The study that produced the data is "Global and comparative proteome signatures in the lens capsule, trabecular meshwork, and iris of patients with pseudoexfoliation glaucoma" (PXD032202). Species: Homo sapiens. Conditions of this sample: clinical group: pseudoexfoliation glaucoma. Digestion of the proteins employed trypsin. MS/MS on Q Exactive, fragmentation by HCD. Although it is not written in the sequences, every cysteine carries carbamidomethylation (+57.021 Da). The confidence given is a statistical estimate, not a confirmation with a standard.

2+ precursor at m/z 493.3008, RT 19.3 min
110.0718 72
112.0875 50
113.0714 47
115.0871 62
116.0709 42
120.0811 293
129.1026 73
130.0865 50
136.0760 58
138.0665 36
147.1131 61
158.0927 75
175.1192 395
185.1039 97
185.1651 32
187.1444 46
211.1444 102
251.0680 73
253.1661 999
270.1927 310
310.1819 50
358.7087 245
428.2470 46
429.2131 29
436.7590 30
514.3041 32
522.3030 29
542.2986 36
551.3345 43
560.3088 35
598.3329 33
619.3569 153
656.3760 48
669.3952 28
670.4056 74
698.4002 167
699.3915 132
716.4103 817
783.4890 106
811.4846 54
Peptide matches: {"RLELWLR": 0.20, "LRELWLR": 0.15, "anything else": 0.65}
These differ by one swap of neighbours.
Neutral mass: 984.587 Da
Peaks accounted for, taking the likeliest candidate:
- Imm-R-NH3, 112.0875
- y1-NH3+, 158.0927
- y1+, 175.1192
- b2-NH3+, 253.1661
- b2+, 270.1927
- y5++, 358.7087
- internal ELW, 429.2131
- internal LELW, 542.2986
- a5+, 670.4056
- b5+, 698.4002
- y5+, 716.4103
- a6+, 783.4890
- b6+, 811.4846